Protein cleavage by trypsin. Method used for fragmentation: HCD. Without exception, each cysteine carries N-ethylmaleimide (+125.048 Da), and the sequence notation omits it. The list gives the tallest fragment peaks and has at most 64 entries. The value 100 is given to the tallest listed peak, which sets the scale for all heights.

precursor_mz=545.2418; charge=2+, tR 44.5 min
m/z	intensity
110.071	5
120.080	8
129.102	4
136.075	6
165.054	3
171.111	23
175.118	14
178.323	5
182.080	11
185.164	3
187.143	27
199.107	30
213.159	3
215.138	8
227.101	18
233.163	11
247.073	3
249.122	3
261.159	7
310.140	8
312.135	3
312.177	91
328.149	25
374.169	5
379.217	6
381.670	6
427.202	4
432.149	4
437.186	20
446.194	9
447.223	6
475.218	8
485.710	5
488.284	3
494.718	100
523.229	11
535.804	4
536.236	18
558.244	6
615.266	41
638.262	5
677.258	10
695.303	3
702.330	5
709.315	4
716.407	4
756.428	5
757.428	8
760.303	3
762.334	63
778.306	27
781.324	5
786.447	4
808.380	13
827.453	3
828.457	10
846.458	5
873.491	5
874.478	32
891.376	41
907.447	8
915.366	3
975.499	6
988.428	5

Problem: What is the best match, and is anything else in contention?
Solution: TPEFGMDHR (prob. 99%)

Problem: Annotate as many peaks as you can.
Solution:
  110.071 imm H
  120.080 imm F
  171.111 a2
  175.118 y1
  199.107 b2
  227.101 internal PE
  247.073 internal MD
  310.140 b3-H2O
  312.177 y2
  328.149 b3
  374.169 internal PEF
  381.670 y6(2+)
  427.202 y3
  437.186 y7-H2O(2+)
  446.194 y7(2+)
  447.223 a4
  475.218 b4
  485.710 y8-H2O(2+)
  494.718 y8(2+)
  536.236 prec-H2O(2+)
  558.244 y4
  615.266 y5
  677.258 internal PEFGMD
  762.334 y6
  778.306 b7
  891.376 y7
  915.366 b8
  988.428 y8